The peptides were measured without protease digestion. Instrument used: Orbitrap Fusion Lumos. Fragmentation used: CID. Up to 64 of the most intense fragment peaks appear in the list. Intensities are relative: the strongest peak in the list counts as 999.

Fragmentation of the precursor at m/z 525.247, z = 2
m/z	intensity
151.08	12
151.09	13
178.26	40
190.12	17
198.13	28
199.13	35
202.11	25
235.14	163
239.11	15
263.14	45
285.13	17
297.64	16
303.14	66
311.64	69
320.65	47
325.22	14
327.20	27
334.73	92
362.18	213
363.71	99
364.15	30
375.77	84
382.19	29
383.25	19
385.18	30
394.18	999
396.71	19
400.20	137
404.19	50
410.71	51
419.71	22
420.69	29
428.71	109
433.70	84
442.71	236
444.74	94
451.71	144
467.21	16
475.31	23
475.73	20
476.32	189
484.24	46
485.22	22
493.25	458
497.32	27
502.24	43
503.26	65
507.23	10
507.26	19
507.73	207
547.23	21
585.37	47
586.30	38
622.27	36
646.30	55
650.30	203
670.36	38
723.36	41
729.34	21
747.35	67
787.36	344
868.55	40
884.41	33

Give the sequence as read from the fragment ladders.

The 2+ precursor ion, m/z 525.247, has neutral mass 1048.479 Da.

With water plus a proton (19.018) as the starting point, the y ladder from the C-terminus reads:
y2 303.14: +284.12 = possibly F + H (order not shown)
y3 404.19: +101.05 = T
y4 503.26: +99.07 = V
y5 650.30: +147.04 = M(+15.99)
y6 787.36: +137.06 = H
Between the last y ion and the whole peptide (MH+): 262.13 = possibly V + Y (order not shown)

The b series goes from the N-terminus, and its starting value is a proton (1.007):
b2 263.14: +262.13 = possibly V + Y (order not shown)
b3 400.20: +137.06 = H
b4 547.23: +147.03 = M(+15.99)
b5 646.30: +99.07 = V
b6 747.35: +101.05 = T
b7 884.41: +137.06 = H
Going from the last b ion to the whole peptide (MH+ minus water): 147.07 = F

Sequence with mass gaps: [gap 262.13]HM(+15.99)VTHF.

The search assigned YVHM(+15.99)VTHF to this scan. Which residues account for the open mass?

262.13: YV, 262.132 by calculation
The whole peptide comes to 1048.480 Da, against 1048.479 measured.

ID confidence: 0.99
Peak labels: y6²⁺ = 394.18 | parent-CH4SO²⁺ = 493.25 | y6 = 787.36 | b7²⁺ = 442.71 | y6-CH4SO²⁺ = 362.18 | y5 = 650.30 | a2 = 235.14 | b3 = 400.20 | b7-H2O²⁺ = 433.70 | b6 = 747.35 | y2 = 303.14 | y4 = 503.26 | b5 = 646.30 | y3 = 404.19 | b2 = 263.14 | y6-CH4SO = 723.36 | y5-CH4SO = 586.30 | b7 = 884.41 | y6-H2O²⁺ = 385.18 | b3-H2O = 382.19 | internal HM(+15.99)VT = 485.22 | b6-H2O = 729.34 | b4 = 547.23 | y2-H2O = 285.13 | internal TH = 239.11